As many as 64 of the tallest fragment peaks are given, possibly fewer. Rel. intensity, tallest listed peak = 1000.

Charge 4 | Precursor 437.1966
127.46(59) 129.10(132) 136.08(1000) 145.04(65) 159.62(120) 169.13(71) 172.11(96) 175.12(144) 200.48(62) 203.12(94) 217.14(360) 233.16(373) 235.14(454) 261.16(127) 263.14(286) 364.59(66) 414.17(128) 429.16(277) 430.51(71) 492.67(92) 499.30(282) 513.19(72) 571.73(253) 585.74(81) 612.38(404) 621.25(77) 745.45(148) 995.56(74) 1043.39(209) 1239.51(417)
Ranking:
1. YVMLPVADQDQC[Carbamidomethyl]IR plus a calcium ion in place of two protons (+37.947 Da), site not determined, 0.40
Peak identities: {"175.12": "y1", "429.16": "y6++", "1043.39": "y8", "571.73": "y9++", "1239.51": "y10", "263.14": "b2", "513.19": "y8-H2O++", "235.14": "a2", "136.08": "immonium Y"}

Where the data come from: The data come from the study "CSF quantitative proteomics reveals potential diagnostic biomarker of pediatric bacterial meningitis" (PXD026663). The sample was sourced from Homo sapiens. Experimental condition: material: cerebrospinal fluid. The protein sample was treated with trypsin for digestion. Note that the instrument was Q Exactive. Fragment m/z values are singly charged equivalents where a charge could be assigned, and as recorded otherwise.